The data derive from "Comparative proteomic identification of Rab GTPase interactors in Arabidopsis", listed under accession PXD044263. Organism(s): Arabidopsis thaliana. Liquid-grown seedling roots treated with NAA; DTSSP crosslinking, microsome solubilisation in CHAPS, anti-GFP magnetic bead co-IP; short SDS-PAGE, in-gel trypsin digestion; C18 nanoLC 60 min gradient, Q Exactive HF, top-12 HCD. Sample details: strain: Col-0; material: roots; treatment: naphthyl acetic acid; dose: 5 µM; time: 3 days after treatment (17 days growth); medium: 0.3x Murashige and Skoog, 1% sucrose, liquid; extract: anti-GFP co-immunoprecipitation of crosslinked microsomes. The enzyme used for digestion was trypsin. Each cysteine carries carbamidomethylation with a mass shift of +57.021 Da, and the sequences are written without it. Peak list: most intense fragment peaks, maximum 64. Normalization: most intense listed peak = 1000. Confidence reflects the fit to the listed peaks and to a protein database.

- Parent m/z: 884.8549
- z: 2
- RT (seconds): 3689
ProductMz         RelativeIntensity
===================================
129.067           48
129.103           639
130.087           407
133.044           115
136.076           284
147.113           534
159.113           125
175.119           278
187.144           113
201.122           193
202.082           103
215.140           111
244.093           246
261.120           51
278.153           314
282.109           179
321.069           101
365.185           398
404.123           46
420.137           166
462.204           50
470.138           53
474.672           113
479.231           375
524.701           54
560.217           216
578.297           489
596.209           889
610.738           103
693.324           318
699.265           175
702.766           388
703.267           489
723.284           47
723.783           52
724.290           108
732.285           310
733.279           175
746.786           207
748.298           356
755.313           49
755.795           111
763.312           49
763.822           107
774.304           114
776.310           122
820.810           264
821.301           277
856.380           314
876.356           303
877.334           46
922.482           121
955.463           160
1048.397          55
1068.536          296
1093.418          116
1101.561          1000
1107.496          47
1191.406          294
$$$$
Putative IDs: not identified
Neutral mass: 1767.695 Da